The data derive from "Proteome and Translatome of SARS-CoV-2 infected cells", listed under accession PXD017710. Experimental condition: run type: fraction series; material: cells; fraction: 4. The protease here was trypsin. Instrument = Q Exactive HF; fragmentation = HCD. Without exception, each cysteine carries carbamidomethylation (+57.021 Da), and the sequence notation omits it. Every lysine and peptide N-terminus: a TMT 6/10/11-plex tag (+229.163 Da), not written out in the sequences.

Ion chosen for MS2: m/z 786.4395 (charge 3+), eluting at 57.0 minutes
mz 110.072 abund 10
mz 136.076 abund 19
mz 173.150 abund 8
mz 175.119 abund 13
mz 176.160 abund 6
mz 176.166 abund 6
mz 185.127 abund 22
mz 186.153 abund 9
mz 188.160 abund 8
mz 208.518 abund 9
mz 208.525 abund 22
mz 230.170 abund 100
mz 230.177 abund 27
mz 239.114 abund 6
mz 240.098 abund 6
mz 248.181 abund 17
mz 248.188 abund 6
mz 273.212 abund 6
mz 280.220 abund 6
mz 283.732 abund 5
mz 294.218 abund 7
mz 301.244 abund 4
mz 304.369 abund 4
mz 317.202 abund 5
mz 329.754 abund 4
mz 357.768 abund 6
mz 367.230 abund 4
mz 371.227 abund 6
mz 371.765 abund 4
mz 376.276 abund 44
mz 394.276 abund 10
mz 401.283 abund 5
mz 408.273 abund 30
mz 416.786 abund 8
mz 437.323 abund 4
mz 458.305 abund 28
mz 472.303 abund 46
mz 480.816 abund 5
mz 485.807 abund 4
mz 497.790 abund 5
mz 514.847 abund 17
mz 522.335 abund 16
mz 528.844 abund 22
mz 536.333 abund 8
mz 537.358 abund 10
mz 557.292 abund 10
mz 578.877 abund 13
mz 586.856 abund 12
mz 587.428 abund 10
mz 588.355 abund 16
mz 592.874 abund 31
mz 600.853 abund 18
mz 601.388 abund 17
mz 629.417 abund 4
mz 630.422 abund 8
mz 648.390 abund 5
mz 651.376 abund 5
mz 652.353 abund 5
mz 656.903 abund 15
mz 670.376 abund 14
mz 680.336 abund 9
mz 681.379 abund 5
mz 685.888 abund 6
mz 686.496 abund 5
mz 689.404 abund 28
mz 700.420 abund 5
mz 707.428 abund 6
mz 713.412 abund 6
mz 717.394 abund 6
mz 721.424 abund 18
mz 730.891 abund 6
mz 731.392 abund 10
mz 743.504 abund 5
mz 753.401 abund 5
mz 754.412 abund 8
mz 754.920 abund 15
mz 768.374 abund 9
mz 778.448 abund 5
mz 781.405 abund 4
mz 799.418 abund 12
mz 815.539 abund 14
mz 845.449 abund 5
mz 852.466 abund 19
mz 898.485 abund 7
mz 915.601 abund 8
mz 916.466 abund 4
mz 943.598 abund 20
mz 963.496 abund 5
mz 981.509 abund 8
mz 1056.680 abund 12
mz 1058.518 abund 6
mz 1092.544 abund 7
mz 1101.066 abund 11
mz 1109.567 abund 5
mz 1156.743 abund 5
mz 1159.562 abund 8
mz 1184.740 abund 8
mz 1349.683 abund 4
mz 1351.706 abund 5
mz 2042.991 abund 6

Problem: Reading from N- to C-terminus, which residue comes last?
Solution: Lysine [K].

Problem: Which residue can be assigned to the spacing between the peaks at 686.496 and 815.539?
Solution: Gap of 129.043 observed, consistent with residue mass 129.043 for glutamate (E).

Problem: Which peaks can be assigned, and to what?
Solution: 376.276 (y1); 652.353 (y3); 753.401 (y4); 916.466 (y5); 587.428 (b1); 294.218 (b1++); 686.496 (b2); 815.539 (b3); 408.273 (b3++); 943.598 (b4); 472.303 (b4++); 1056.680 (b5); 528.844 (b5++); 1184.740 (b6); 592.874 (b6++); 656.903 (b7++); 721.424 (b8++); 588.355 (y3-CH4SO); 689.404 (y4-CH4SO); 852.466 (y5-CH4SO); 981.509 (y6-CH4SO); 1109.567 (y7-CH4SO); 648.390 (b7-NH3++); 915.601 (a4); 1156.743 (a6); 136.076 (immonium Y); 230.170 (whole tag)

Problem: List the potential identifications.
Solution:
1. KVEQLQQEYTEM[Oxidation]K, probability 99%

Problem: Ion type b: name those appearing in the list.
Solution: b1, b2, b3, b4, b5, b6, b7 and b8.